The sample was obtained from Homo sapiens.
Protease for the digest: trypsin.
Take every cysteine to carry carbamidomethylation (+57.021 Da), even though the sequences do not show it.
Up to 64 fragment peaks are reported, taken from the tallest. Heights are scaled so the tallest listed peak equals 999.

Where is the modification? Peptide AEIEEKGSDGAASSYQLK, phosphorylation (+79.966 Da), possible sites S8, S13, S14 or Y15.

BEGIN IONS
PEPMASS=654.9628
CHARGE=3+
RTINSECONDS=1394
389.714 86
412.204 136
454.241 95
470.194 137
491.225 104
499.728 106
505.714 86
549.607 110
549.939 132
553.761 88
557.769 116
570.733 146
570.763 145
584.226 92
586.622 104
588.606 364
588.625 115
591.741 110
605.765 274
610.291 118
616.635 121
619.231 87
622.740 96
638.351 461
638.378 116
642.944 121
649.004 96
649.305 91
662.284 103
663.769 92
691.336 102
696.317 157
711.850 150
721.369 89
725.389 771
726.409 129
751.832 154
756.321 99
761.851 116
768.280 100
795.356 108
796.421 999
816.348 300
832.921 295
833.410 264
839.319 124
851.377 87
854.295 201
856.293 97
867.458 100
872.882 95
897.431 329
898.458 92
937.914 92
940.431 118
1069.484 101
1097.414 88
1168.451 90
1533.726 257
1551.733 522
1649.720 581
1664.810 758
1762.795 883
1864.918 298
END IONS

The evidence from y6 at 725.389, y7 at 796.421 and y8 at 867.458 fits S8 and not S13. Evidence: y5 at 638.351, y6 at 725.389 and y7 at 796.421. Fits S8. Does not fit S14. The fragment evidence, y5 at 638.351, y6 at 725.389 and y7 at 796.421, agrees with S8 but not with Y15. With the modification at S8, the peptide reads AEIEEKGS[Phospho]DGAASSYQLK.

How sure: 99%
Peak assignments: 389.714 y7-H2O^2 | 499.728 b10-H3PO4^2 | 570.763 b12-H3PO4^2 | 584.226 b11^2 | 638.351 y5 | 696.317 y13^2 | 711.850 y14-H3PO4^2 | 725.389 y6 | 751.832 y14-H2O^2 | 796.421 y7 | 816.348 y15-H2O^2 | 832.921 y16-H3PO4^2 | 867.458 y8 | 872.882 y16-H2O^2 | 897.431 y17-H3PO4^2 | 937.914 y17-NH3^2 | 1069.484 b11-H3PO4 | 1551.733 y15-H3PO4 | 1649.720 y15 | 1664.810 y16-H3PO4 | 1762.795 y16